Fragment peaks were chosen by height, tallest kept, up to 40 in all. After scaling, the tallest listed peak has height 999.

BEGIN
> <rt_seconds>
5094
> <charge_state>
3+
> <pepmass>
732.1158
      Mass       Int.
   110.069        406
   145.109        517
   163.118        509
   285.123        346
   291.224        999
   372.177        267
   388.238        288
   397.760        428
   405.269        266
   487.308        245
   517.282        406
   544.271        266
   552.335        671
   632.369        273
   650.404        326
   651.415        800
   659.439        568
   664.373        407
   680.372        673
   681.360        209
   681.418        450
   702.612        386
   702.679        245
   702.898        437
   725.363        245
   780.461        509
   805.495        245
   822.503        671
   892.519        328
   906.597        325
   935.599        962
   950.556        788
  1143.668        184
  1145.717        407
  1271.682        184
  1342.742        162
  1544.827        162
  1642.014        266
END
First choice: [iTRAQ4plex]-IK[iTRAQ4plex]EYLPIVGLVEFNK[iTRAQ4plex]
ID confidence: very high
Alternatives: n/a
Modified residues: an iTRAQ 4-plex tag on the N-terminus, an iTRAQ 4-plex tag on K2 and an iTRAQ 4-plex tag on K15 | Precursor error: +5.3 ppm | Cleavages seen: 10 of 14 | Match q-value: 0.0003 | Measured neutral mass: 2193.326 Da | Order not shown by the fragments: I1-E3, P6-I7, N14-K15
Ions assigned: [(935.599, "b5"), (651.415, "b9++"), (950.556, "y7"), (552.335, "y3"), (822.503, "b4"), (659.439, "b3"), (780.461, "y5"), (1145.717, "b7"), (388.238, "y2-NH3"), (405.269, "y2"), (681.360, "y4")]

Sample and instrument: Source species: Arabidopsis thaliana. Sample details: material: root; fraction: SCX fraction 48. The peptides result from digestion with trypsin. Note that the instrument was TripleTOF 5600.